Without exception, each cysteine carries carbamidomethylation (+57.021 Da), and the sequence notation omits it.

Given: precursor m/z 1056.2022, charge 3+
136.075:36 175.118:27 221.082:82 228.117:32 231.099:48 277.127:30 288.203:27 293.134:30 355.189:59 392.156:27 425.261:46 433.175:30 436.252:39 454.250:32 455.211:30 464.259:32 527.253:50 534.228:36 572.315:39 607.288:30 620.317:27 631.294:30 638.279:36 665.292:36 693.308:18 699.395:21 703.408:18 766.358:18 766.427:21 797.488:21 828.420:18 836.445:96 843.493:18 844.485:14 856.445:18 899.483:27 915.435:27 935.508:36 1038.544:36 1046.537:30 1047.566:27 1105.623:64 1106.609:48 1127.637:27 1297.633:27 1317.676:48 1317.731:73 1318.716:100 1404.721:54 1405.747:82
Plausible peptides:
#1 YGTTEIEPALATSWEISPDGLVYTFHLR 90%
Modifications: none
Elemental formula: C146H216N34O45
Explained intensity: 27%
Order not fixed by the main ion series: Y1-L10, A11-I16, P18-D19, G20-L21, Y23-F25
Peak identities: 136.075 imm(Y), 175.118 y1+, 288.203 y2+, 425.261 y3+, 534.228 b5-H2O+, 836.445 y6+, 935.508 y7+, 1046.537 y18++, 1105.623 y9+, 1317.676 y11+, 1404.721 y12+

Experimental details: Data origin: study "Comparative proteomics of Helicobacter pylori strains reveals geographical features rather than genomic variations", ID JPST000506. Recorded for this sample: organism: Helicobacter pylori. Proteins were subjected to digestion with trypsin.